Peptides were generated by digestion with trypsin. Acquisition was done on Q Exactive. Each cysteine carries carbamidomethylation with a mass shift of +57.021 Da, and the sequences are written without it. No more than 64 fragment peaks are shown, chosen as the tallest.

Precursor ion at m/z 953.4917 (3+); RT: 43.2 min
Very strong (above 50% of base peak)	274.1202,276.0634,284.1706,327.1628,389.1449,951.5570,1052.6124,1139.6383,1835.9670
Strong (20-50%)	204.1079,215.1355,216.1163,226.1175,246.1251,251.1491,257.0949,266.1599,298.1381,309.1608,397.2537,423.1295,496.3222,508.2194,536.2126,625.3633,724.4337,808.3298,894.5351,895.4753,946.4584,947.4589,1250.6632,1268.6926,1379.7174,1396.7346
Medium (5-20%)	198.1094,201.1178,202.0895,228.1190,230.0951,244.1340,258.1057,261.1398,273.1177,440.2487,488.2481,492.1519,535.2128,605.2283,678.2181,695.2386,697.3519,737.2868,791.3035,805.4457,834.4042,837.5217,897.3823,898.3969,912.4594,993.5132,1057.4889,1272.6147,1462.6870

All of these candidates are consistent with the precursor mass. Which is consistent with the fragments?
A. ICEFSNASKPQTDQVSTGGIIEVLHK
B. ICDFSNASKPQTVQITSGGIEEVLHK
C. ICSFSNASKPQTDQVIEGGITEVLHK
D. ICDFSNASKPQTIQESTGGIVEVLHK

Final answer: D, ICDFSNASKPQTIQESTGGIVEVLHK.

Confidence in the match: 99%
Marked peaks: 389.1449 -> b3, 1139.6383 -> y11, 951.5570 -> y9, 274.1202 -> b2, 284.1706 -> y2, 276.0634 -> internal CD, 1052.6124 -> y10, 327.1628 -> internal PQT, 1835.9670 -> y17, 724.4337 -> y6, 1396.7346 -> y13, 1268.6926 -> y12, 397.2537 -> y3, 1379.7174 -> y13-NH3, 266.1599 -> y2-H2O, 226.1175 -> internal PQ, 625.3633 -> y5, 496.3222 -> y4, 894.5351 -> y8, 423.1295 -> internal CDF, 808.3298 -> b7, 246.1251 -> a2, 536.2126 -> b4, 1250.6632 -> y12-H2O, 508.2194 -> a4, 251.1491 -> internal LH, 697.3519 -> internal PQTIQE, 440.2487 -> internal PQTI, 258.1057 -> internal QE, 791.3035 -> b7-NH3, 605.2283 -> b5-H2O, 737.2868 -> b6, 273.1177 -> internal SNA, 1462.6870 -> b13, 837.5217 -> y7